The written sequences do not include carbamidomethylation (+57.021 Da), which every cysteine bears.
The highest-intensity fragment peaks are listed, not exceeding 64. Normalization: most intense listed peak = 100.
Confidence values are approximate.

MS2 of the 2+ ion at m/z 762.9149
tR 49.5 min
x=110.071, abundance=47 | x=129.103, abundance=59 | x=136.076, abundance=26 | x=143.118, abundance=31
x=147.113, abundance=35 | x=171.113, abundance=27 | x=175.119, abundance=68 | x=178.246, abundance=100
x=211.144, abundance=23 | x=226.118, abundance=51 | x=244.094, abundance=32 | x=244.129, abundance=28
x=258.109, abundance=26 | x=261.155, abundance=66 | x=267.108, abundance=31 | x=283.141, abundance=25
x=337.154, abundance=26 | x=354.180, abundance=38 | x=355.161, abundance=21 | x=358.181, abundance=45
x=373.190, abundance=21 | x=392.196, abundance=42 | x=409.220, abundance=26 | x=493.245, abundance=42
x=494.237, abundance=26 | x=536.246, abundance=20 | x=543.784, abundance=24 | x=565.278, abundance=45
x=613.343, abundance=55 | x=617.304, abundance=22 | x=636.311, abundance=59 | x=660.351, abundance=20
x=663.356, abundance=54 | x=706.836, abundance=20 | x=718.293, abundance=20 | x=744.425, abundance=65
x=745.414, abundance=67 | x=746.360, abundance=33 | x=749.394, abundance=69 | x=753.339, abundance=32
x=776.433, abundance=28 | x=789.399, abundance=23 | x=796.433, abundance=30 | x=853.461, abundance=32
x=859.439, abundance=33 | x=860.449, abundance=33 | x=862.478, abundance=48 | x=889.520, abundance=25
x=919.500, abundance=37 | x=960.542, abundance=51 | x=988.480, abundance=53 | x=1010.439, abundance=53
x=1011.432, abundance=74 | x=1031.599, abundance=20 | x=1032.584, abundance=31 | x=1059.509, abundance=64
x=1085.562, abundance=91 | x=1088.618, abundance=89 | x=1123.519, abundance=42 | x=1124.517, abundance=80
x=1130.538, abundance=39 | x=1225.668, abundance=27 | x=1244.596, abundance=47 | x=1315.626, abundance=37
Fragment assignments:
147.113 → y(1) +K
261.155 → y(2) +N
392.196 → y(3) +M
493.245 → y(4) +T
663.356 → y(6) +GL
776.433 → y(7) +I
889.520 → y(8) +L
1031.599 → y(10) +AA
1088.618 → y(11) +G
1225.668 → y(12) +H
613.343 → y(12)²⁺
171.113 → b(2) +AV
494.237 → b(5) +EHG
565.278 → b(6) +A
636.311 → b(7) +A
749.394 → b(8) +L
862.478 → b(9) +I
919.500 → b(10) +G
1032.584 → b(11) +L
129.103 → y(1)-H2O
244.129 → y(2)-NH3
143.118 → a(2)
110.071 → imm H
Peptide: AVEHGAALIGLTMNK (99%)
Mods: none
Chemical formula: C66H113N19O20S
Theoretical neutral mass: 1523.8130 Da
Mass error: +1.5 ppm
Matched intensity: 37%
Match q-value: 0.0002
Precursor neutral mass: 1523.815 Da
Specificity: one end was not made by the enzyme

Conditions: Sample from Moorella thermoacetica ATCC 39073. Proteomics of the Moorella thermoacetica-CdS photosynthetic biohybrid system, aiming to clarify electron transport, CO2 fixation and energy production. Recorded for this sample: strain: ATCC 39073. The digest was prepared with trypsin. Which instrument and fragmentation? Orbitrap Fusion Lumos and HCD.